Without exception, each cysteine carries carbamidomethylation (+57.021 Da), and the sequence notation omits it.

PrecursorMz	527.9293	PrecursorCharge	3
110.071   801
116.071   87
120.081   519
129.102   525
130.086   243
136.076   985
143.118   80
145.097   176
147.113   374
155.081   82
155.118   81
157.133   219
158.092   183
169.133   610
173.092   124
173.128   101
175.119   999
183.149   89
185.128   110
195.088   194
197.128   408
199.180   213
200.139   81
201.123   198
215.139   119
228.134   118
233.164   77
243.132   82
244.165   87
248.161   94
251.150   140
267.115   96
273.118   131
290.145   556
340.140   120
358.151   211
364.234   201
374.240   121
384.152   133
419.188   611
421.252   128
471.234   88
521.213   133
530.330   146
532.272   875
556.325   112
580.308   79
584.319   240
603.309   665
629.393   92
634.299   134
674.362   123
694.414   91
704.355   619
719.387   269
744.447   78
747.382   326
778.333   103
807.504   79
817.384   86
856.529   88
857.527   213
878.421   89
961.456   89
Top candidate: ILHGYYMTALEDR
Probability correct: 99%
PTMs: none
Molecular formula: C71H108N18O21S
Precursor mass error: +0.2 ppm
Bonds covered: 10 of 12
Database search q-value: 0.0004
Fragment assignments:
- y1+, 175.119
- y2+, 290.145
- y3+, 419.188
- y4+, 532.272
- y5+, 603.309
- y6+, 704.355
- b3+, 364.234
- b4+, 421.252
- b5+, 584.319
- b6+, 747.382
- b7+, 878.421
- y1-NH3+, 158.092
- y2-NH3+, 273.118
- y7-H2O+, 817.384
- b8-H2O+, 961.456
- a2+, 199.180
- a5+, 556.325
- a6+, 719.387
- int. TA-CO, 145.097
- int. TA-H2O, 155.081
- int. AL-CO, 157.133
- int. TA, 173.092
- int. AL, 185.128
- int. HG, 195.088
- int. LE-CO, 215.139
- int. LE, 243.132
- int. LH, 251.150
- int. HGY, 358.151
- int. GYY, 384.152
- int. LHGY, 471.234
- int. HGYY, 521.213
- immonium H, 110.071
- immonium Y, 136.076

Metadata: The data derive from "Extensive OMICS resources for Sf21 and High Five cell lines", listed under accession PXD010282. Species in the dataset: Spodoptera frugiperda and Trichoplusia ni. Digestion protease: trypsin. Fragment m/z values are singly charged equivalents where a charge could be assigned, and as recorded otherwise.